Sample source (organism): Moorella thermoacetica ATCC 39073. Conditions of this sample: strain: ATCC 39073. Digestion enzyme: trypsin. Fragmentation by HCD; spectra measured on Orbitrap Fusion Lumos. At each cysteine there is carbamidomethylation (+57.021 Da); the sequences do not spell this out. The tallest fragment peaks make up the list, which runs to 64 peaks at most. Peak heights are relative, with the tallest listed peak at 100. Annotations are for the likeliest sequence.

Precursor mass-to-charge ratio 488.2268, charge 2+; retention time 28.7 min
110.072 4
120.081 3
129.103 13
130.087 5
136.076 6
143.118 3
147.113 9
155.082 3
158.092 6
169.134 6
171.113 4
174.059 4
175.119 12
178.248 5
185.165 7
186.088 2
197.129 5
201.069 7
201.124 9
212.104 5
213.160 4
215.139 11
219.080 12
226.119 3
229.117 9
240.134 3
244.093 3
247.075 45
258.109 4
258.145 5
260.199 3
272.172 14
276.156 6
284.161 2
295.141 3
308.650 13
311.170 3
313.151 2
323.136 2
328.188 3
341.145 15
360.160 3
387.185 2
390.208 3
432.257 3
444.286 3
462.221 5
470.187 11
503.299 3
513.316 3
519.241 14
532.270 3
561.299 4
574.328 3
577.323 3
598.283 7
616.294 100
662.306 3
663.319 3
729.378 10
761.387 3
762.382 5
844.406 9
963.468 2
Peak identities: y1-H2O = 129.103; y1-NH3 = 130.087; y1 = 147.113; internal PG = 155.082; internal DI-CO = 201.124; internal PGG = 212.104; a2 = 219.080; internal DI = 229.117; internal GGE = 244.093; b2 = 247.075; y2-H2O = 258.145; y2 = 276.156; y6++ = 308.650; internal PGGE = 341.145; b3 = 360.160; y3-H2O = 387.185; y4 = 462.221; internal PGGEE = 470.187; y5 = 519.241; y6-H2O = 598.283; y6 = 616.294; y7 = 729.378; y8 = 844.406
Proposed peptide: MDIPGGEEK (confidence 0.99)
PTMs: none | Chemical formula: C40H66N10O16S | Calculated mass: 974.4379 Da | Explained intensity: 64% | Backbone bonds with an ion: 7 of 8 | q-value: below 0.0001 | Precursor neutral mass: 974.439 Da | Stretches of unproven order: G6-E7